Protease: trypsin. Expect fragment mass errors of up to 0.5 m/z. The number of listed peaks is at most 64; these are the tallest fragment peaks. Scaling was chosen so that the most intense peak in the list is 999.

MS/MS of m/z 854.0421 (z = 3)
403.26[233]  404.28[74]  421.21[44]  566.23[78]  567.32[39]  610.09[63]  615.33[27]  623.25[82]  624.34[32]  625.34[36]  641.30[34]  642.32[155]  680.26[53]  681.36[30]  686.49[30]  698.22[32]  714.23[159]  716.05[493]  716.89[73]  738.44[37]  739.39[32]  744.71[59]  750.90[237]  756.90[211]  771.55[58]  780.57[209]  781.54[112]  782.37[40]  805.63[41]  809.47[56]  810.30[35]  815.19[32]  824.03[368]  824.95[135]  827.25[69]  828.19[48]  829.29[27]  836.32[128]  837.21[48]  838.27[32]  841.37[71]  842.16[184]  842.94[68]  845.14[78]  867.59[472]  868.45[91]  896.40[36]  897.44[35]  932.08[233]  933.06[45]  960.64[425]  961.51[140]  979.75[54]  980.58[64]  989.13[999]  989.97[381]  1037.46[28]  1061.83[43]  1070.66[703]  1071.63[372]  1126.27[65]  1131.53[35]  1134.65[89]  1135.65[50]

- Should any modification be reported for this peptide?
  Modifications to report: none.

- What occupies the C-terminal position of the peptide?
  R (arginine).

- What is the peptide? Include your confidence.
  1) EYQYGGESSEPDSQSMVASQKPR (high)

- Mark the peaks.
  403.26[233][b3-H2O]  404.28[74][b3-H2O 13C]  421.21[44][b3]  566.23[78][?]  567.32[39][?]  610.09[63][?]  615.33[27][y5]  623.25[82][b5-H2O]  624.34[32][b5-H2O 13C]  625.34[36][?]  641.30[34][b5]  642.32[155][?]  680.26[53][b6-H2O]  681.36[30][b6-H2O 13C]  686.49[30][y6]  698.22[32][b6]  714.23[159][y20+++]  716.05[493][y13++]  716.89[73][?]  738.44[37][?]  739.39[32][?]  744.71[59][?]  750.90[237][y21-H2O+++]  756.90[211][y21+++]  771.55[58][?]  780.57[209][y14++]  781.54[112][?]  782.37[40][?]  805.63[41][?]  809.47[56][?]  810.30[35][?]  815.19[32][?]  824.03[368][y15++]  824.95[135][?]  827.25[69][b7]  828.19[48][?]  829.29[27][?]  836.32[128][?]  837.21[48][?]  838.27[32][?]  841.37[71][?]  842.16[184][?]  842.94[68][?]  845.14[78][?]  867.59[472][y16++]  868.45[91][?]  896.40[36][b8-H2O]  897.44[35][?]  932.08[233][y17++]  933.06[45][?]  960.64[425][y18++]  961.51[140][?]  979.75[54][?]  980.58[64][?]  989.13[999][y19++]  989.97[381][?]  1037.46[28][?]  1061.83[43][?]  1070.66[703][y20++]  1071.63[372][?]  1126.27[65][?]  1131.53[35][y10]  1134.65[89][y21++]  1135.65[50][?]

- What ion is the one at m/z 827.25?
  For m/z 827.25, the assignment is b7: the first 7 residues (EYQYGGE), charge 1+.

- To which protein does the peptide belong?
  Ras-related GTP-binding protein C (A0A8W8NGW2), residues 20 to 42; it is shared, with other genes numbering 1.

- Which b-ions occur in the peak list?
  b3, b5, b6 and b7.